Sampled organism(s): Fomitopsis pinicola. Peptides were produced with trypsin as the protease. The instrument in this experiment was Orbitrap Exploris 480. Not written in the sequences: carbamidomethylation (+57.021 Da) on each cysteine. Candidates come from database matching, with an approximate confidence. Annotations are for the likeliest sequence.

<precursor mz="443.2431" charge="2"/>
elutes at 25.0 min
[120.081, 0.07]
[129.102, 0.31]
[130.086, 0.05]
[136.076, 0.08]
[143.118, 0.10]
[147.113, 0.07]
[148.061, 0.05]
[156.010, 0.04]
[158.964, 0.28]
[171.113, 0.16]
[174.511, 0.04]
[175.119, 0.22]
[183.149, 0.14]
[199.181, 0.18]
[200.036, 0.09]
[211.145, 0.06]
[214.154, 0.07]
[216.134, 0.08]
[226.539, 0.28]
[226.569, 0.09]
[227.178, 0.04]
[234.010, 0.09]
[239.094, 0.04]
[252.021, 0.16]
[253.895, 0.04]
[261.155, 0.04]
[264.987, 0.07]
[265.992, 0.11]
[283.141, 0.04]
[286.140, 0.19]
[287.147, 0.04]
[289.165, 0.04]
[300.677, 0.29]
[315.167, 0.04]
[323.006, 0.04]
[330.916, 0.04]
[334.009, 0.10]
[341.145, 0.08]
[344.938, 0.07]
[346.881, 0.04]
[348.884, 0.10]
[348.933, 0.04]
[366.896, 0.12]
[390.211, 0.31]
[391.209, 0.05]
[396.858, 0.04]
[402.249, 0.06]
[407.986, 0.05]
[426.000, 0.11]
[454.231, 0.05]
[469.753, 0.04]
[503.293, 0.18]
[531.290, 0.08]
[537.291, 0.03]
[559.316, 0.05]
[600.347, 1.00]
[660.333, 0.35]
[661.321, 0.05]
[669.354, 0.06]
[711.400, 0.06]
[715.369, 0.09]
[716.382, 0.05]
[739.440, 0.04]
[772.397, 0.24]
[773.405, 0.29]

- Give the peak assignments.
  175.119 y1 | 289.165 y2 | 390.211 y3 | 503.293 y4 | 600.347 y5 | 300.677 y5++ | 715.369 y6 | 772.397 y7 | 171.113 b2 | 286.140 b3 | 143.118 a2

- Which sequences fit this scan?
  LGDPITNR
Estimated probability: 0.99

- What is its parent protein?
  Heat shock protein 70 (DAEQUDRAFT_741738, A0A165KXU1, Daedalea quercina), residues 658 to 665; the same sequence is also encoded elsewhere (other genes: 1).